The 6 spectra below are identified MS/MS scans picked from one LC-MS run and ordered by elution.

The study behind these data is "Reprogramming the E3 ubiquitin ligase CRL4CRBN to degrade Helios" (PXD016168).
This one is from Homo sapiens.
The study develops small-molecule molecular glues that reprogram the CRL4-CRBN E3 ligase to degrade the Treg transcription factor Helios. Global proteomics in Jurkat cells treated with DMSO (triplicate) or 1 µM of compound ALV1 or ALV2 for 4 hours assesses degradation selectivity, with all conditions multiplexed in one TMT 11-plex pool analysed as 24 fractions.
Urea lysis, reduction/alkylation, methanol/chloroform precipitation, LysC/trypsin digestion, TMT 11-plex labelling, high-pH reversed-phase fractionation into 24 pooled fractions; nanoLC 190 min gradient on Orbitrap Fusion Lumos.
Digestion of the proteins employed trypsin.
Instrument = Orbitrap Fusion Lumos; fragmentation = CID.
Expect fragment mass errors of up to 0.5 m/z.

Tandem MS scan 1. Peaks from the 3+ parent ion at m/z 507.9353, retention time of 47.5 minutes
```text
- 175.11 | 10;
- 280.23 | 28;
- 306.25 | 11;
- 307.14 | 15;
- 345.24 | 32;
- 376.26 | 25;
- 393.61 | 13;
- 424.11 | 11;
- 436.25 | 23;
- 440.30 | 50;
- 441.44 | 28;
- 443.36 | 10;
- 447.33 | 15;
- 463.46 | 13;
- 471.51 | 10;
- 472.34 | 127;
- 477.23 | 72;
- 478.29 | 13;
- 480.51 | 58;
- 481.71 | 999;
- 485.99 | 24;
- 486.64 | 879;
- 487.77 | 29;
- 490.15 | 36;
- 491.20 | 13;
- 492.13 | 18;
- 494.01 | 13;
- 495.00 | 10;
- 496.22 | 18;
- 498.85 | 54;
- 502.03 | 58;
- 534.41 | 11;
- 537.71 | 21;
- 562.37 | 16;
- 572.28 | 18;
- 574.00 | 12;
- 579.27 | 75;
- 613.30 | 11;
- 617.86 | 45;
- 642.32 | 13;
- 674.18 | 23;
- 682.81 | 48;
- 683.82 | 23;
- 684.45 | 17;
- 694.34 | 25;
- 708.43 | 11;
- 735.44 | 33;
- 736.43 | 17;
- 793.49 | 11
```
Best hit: [TMT6plex]-RPM[Oxidation]VVDMC[Carbamidomethyl]IR
Probability: 90%
Lower-ranked matches: nothing close
Calculated monoisotopic mass: 1520.7829 Da
Protein's organism: Homo sapiens
Order not shown by the fragments: R1-V5, I9-R10
Fragment ions: 579.27 (y4) | 694.34 (y5) | 472.34 (b6^2) | 537.71 (b7^2) | 617.86 (b8^2)

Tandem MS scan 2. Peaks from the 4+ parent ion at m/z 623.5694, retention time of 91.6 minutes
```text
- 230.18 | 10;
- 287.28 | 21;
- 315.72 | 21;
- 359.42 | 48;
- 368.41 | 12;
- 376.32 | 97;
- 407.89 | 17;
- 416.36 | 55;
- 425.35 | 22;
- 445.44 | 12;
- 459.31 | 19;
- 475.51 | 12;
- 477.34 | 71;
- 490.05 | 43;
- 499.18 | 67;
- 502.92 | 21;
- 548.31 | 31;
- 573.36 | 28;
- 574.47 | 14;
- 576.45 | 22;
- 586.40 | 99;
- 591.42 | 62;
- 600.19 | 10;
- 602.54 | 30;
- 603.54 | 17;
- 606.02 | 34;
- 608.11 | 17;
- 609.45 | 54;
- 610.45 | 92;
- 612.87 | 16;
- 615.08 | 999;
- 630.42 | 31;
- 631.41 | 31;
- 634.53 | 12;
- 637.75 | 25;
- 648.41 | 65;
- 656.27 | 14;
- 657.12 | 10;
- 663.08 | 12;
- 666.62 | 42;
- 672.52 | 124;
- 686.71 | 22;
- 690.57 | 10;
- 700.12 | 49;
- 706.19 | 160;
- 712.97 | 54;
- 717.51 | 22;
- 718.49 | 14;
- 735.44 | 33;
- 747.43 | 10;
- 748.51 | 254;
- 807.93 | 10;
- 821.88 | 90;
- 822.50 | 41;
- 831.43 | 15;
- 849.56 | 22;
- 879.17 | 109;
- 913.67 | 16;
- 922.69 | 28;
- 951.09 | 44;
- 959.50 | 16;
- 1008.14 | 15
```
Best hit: [TMT6plex]-GEHHSNIFC[Carbamidomethyl]LAFNSGNTK[TMT6plex]
Probability: 99%
Lower-ranked matches: nothing close
Calculated monoisotopic mass: 2490.2480 Da
Protein's organism: Homo sapiens
Order not shown by the fragments: H3-I7, C9-L10
Fragment ions: 376.32 (y1) | 477.34 (y2) | 591.42 (y3) | 648.41 (y4) | 735.44 (y5) | 849.56 (y6) | 425.35 (y6^2) | 287.28 (b1) | 416.36 (b2) | 502.92 (b7^2) | 576.45 (b8^2) | 712.97 (b10^2) | 748.51 (b11^2) | 821.88 (b12^2) | 879.17 (b13^2) | 586.40 (b13^3) | 922.69 (b14^2) | 615.08 (b14^3) | 951.09 (b15^2) | 706.19 (b17^3) | 573.36 (y3-H2O) | 630.42 (y4-H2O) | 717.51 (y5-H2O) | 672.52 (b16^3 or b4-H2O) | 574.47 (y3-H2O+i)

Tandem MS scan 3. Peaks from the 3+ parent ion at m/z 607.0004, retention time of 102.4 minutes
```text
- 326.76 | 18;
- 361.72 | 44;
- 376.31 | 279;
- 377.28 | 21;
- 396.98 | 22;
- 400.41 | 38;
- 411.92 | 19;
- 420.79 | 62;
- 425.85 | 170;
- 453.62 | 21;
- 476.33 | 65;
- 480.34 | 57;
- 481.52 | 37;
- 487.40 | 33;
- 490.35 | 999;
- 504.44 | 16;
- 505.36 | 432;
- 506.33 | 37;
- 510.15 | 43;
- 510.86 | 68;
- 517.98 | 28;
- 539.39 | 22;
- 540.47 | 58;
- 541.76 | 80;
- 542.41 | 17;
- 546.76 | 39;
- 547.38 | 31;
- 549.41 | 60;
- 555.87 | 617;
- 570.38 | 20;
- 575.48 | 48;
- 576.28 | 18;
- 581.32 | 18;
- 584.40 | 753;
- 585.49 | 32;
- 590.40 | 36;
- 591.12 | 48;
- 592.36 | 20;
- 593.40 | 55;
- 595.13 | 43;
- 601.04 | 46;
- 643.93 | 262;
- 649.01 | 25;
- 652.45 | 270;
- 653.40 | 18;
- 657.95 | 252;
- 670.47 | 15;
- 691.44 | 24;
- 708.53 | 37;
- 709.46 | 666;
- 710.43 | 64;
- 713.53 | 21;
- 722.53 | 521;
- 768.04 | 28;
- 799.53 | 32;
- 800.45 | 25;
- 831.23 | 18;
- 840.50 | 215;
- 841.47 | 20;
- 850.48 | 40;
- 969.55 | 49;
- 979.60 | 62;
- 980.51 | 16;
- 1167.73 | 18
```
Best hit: [TMT6plex]-LHLEQEMGFEK[TMT6plex]
Probability: 99%
Lower-ranked matches: nothing close
Calculated monoisotopic mass: 1817.9752 Da
Protein's organism: Homo sapiens
Order not shown by the fragments: L1-H2
Fragment ions: 376.31 (y1) | 505.36 (y2) | 652.45 (y3) | 709.46 (y4) | 840.50 (y5) | 420.79 (y5^2) | 969.55 (y6) | 549.41 (y7^2) | 480.34 (b2) | 593.40 (b3) | 850.48 (b5) | 425.85 (b5^2) | 979.60 (b6) | 490.35 (b6^2) | 555.87 (b7^2) | 1167.73 (b8) | 584.40 (b8^2) | 657.95 (b9^2) | 487.40 (y2-H2O) | 691.44 (y4-H2O) | 722.53 (b4 or b10^2) | 377.28 (y1+i) | 506.33 (y2+i) | 653.40 (y3+i) | 710.43 (y4+i) | 841.47 (y5+i) | 980.51 (b6+i)

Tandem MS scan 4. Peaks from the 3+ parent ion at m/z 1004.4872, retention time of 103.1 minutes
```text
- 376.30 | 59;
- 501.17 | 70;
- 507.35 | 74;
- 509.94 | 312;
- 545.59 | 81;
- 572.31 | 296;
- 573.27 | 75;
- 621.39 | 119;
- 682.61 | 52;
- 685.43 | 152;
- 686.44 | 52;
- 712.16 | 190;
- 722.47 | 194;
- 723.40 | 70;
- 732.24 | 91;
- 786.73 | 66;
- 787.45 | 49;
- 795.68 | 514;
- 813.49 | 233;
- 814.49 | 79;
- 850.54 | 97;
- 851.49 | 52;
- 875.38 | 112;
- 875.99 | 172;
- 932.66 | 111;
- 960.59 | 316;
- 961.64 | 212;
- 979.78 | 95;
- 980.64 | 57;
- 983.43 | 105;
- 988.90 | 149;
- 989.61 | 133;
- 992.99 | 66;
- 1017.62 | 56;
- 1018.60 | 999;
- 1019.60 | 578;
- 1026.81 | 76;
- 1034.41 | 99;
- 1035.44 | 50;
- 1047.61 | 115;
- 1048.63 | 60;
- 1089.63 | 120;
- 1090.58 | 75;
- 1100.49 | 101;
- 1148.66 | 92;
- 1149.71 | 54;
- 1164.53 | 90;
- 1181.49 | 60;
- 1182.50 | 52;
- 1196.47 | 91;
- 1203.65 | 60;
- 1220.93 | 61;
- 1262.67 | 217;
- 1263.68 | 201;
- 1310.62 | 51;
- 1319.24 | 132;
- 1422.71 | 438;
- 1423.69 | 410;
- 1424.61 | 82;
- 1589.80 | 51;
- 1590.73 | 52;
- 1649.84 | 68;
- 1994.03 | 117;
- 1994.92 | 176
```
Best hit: [TMT6plex]-NEVLQFSTNC[Carbamidomethyl]PEC[Carbamidomethyl]NAPAQTNMK[TMT6plex]
Probability: 99%
Lower-ranked matches: nothing close
Calculated monoisotopic mass: 3010.4353 Da
Protein's organism: Homo sapiens
Order not shown by the fragments: N1-V3, P11-E12, P16-A17
Fragment ions: 376.30 (y1) | 507.35 (y2) | 621.39 (y3) | 722.47 (y4) | 850.54 (y5) | 1018.60 (y7) | 509.94 (y7^2) | 1089.63 (y8) | 545.59 (y8^2) | 1203.65 (y9) | 682.61 (y10^2) | 1589.80 (y12) | 795.68 (y12^2) | 875.38 (y13^2) | 932.66 (y14^2) | 983.43 (y15^2) | 1026.81 (y16^2) | 1100.49 (y17^2) | 1220.93 (y19^2) | 572.31 (b3) | 685.43 (b4) | 813.49 (b5) | 960.59 (b6) | 1047.61 (b7) | 1148.66 (b8) | 1262.67 (b9) | 1422.71 (b10) | 712.16 (b10^2) | 1994.03 (b15) | 1196.47 (b19^2) | 1017.62 (y16-H2O^2) | 573.27 (b3+i) | 686.44 (b4+i) | 723.40 (y4+i) | 814.49 (b5+i) | 851.49 (y5+i) | 961.64 (b6+i) | 1019.60 (y7+i) | 1048.63 (b7+i) | 1090.58 (y8+i) | 1149.71 (b8+i) | 1263.68 (b9+i) | 1423.69 (b10+i) | 1590.73 (y12+i) | 1994.92 (b15+i)

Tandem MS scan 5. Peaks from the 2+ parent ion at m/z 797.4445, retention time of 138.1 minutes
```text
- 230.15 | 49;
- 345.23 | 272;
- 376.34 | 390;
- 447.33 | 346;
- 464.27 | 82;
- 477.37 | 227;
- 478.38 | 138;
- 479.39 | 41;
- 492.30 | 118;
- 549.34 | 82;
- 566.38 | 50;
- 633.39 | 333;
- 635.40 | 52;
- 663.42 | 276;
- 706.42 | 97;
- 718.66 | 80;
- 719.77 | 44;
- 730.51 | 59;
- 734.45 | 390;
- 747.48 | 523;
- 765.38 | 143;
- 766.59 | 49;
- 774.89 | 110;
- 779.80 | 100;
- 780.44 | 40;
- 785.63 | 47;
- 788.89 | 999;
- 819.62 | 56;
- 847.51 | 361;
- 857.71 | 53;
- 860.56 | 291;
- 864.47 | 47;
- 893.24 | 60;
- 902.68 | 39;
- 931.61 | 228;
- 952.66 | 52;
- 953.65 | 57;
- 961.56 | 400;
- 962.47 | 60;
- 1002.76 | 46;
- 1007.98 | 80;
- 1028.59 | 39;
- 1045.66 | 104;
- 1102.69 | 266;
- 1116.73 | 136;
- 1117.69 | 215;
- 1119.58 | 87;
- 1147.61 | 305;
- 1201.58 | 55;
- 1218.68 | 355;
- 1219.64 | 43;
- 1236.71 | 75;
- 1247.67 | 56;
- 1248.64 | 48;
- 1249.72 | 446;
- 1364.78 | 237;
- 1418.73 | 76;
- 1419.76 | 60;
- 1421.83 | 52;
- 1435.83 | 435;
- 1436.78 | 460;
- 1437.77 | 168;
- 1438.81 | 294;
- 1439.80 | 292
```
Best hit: [TMT6plex]-DFGNALNWAK[TMT6plex]
Probability: 99%
Lower-ranked matches: nothing close
Calculated monoisotopic mass: 1592.8717 Da
Protein's organism: Homo sapiens
Order not shown by the fragments: none
Fragment ions: 376.34 (y1) | 447.33 (y2) | 633.39 (y3) | 747.48 (y4) | 860.56 (y5) | 931.61 (y6) | 1045.66 (y7) | 1102.69 (y8) | 1249.72 (y9) | 345.23 (b1) | 492.30 (b2) | 549.34 (b3) | 663.42 (b4) | 734.45 (b5) | 847.51 (b6) | 961.56 (b7) | 1147.61 (b8) | 1218.68 (b9) | 730.51 (y4-NH3) | 1028.59 (y7-NH3) | 1201.58 (b9-NH3) | 464.27 (a2) | 635.40 (a4) | 706.42 (a5) | 1119.58 (a8) | 788.89 (p-H2O^2) | 962.47 (b7+i) | 1219.64 (b9+i)

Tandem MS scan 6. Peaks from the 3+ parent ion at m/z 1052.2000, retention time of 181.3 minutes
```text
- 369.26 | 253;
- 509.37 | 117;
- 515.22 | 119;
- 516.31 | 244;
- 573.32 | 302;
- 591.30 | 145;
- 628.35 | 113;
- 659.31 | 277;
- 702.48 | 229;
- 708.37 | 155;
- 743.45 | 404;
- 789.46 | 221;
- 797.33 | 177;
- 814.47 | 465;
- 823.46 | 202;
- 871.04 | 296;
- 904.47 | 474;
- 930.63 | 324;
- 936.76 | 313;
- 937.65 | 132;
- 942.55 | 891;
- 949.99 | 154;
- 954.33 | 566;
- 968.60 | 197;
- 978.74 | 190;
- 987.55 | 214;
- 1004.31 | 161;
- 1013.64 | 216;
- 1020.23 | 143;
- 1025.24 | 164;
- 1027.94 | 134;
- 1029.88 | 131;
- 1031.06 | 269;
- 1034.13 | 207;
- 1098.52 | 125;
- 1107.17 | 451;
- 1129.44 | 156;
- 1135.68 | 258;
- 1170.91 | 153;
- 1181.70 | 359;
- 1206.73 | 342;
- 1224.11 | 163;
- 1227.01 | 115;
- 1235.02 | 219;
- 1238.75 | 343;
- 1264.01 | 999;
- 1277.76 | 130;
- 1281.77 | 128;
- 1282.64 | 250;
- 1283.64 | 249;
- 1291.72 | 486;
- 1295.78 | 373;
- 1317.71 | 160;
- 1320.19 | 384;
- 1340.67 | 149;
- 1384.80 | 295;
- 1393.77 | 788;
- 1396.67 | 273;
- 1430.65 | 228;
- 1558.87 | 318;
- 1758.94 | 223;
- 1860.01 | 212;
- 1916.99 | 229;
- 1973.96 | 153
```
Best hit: [TMT6plex]-SQASVSDPMNALQSLTGGPAAGAAGIGM[Oxidation]PPR
Probability: 99%
Lower-ranked matches: nothing close
Calculated monoisotopic mass: 3153.5750 Da
Protein's organism: Homo sapiens
Order not shown by the fragments: S1-V5, P8-A11, P19-A20, G27-M28, P29-R31
Fragment ions: 369.26 (y3) | 573.32 (y5) | 743.45 (y7) | 814.47 (y8) | 942.55 (y10) | 1013.64 (y11) | 1181.70 (y13) | 591.30 (y13^2) | 1238.75 (y14) | 1295.78 (y15) | 1396.67 (y16) | 1227.01 (y26^2) | 702.48 (b5) | 789.46 (b6) | 904.47 (b7) | 1317.71 (b11) | 1430.65 (b12) | 1558.87 (b13) | 823.46 (b14^2) | 1758.94 (b15) | 1860.01 (b16) | 930.63 (b16^2) | 1916.99 (b17) | 1973.96 (b18) | 987.55 (b18^2) | 1107.17 (b21^2) | 1135.68 (b22^2) | 1206.73 (b24^2) | 1235.02 (b25^2) | 1291.72 (b26^2) | 1393.77 (b28^2) | 871.04 (b15-H2O^2) | 949.99 (b17-H2O^2) | 978.74 (b18-H2O^2) | 1282.64 (b26-H2O^2) | 1384.80 (b28-H2O^2) | 516.31 (y4 or b3) | 1320.19 (y28^2 or b27^2)